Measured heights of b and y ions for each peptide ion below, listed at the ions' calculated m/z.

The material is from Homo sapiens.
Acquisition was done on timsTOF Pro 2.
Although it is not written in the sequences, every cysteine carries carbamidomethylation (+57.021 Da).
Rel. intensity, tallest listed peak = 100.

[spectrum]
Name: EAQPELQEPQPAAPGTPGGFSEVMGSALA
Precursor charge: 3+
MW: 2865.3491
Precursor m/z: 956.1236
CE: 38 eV
# Product m/z,relative abundance %,label
648.339,100,y7
203.139,96,y2
925.426,76,b8
668.325,74,b6
329.146,71,b3
796.384,61,b7
1125.525,55,y12
555.241,51,b5
549.270,45,y6
1477.699,43,y16

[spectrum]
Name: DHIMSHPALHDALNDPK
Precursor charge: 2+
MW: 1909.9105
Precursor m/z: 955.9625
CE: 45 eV
# Product m/z,relative abundance %,label
721.309,100,b6
244.166,92,y2
366.177,82,b3
473.235,78,y4
359.193,53,y3
497.218,53,b4
657.357,51,y6
1254.568,51,b11
253.093,49,b2
584.250,47,b5
1667.760,43,b15
772.384,22,y7

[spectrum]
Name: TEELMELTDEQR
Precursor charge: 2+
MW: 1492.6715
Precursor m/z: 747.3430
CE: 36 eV
# Product m/z,relative abundance %,label
360.140,100,b3
761.379,88,y6
473.224,86,b4
648.295,71,y5
890.421,49,y7
604.265,40,b5
1263.589,40,y10
303.178,39,y2
733.307,35,b6
846.391,35,b7
1021.462,33,y8
432.220,32,y3
947.439,27,b8
547.247,22,y4
1134.546,18,y9

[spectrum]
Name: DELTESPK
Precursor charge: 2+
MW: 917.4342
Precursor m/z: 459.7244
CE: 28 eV
# Product m/z,relative abundance %,label
245.077,100,b2
244.166,56,y2
561.288,43,y5
674.372,43,y6
460.240,33,y4
331.198,19,y3
459.209,15,b4

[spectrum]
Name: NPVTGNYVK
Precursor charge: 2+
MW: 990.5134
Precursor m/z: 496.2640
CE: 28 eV
# Product m/z,relative abundance %,label
681.357,100,y6
580.309,90,y5
780.425,66,y7
311.171,45,b3
523.287,25,y4
246.181,24,y2
412.219,22,b4
877.478,14,y8
409.245,11,y3
583.283,8,b6
746.347,6,b7
469.241,6,b5

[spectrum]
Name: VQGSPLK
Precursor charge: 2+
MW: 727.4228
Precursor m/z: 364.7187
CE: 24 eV
# Product m/z,relative abundance %,label
501.303,100,y5
629.362,73,y6
444.282,57,y4
357.250,56,y3
260.197,43,y2
228.134,39,b2
469.241,16,b5
582.325,8,b6

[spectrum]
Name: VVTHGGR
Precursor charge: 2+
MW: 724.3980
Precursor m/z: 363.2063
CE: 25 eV
# Product m/z,relative abundance %,label
527.268,100,y5
426.221,39,y4
289.162,32,y3
626.337,28,y6
232.140,7,y2
300.192,5,b3
199.144,1,b2

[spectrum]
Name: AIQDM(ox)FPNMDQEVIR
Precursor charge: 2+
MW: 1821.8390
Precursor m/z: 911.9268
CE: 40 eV
# Product m/z,relative abundance %,label
288.203,100,y2
428.214,82,b4
516.314,75,y4
575.249,74,b5
1248.604,44,y10
722.318,43,b6
644.373,34,y5
759.400,21,y6
313.187,16,b3
1101.536,16,y9

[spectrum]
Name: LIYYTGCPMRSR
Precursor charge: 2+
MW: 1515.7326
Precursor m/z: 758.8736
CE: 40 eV
# Product m/z,relative abundance %,label
1290.572,100,y10
227.175,93,b2
390.239,85,b3
646.345,83,y5
1127.508,44,y9
863.397,43,y7

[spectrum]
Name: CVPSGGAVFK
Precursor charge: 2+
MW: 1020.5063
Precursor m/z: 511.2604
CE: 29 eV
# Product m/z,relative abundance %,label
444.191,100,b4
578.330,96,y6
762.414,94,y8
393.250,67,y3
260.106,63,b2
665.362,20,y7

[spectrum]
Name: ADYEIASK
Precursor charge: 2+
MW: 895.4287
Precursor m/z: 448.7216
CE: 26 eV
# Product m/z,relative abundance %,label
547.309,100,y5
710.372,98,y6
305.182,72,y3
418.266,57,y4
825.399,51,y7
479.177,19,b4
592.261,14,b5
234.145,12,y2
350.135,6,b3
663.298,5,b6

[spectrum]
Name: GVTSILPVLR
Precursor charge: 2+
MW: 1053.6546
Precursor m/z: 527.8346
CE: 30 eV
# Product m/z,relative abundance %,label
484.324,100,y4
597.408,80,y5
710.492,53,y6
258.145,48,b3
898.572,32,y8
387.271,24,y3
458.261,24,b5
797.524,24,y7
345.177,21,b4
880.550,14,b9

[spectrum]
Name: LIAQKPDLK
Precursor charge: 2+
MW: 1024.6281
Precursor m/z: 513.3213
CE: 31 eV
# Product m/z,relative abundance %,label
766.446,100,b7
472.277,78,y4
426.271,74,b4
799.467,60,y7
600.372,41,y5
728.430,40,y6
879.530,21,b8
260.197,19,y2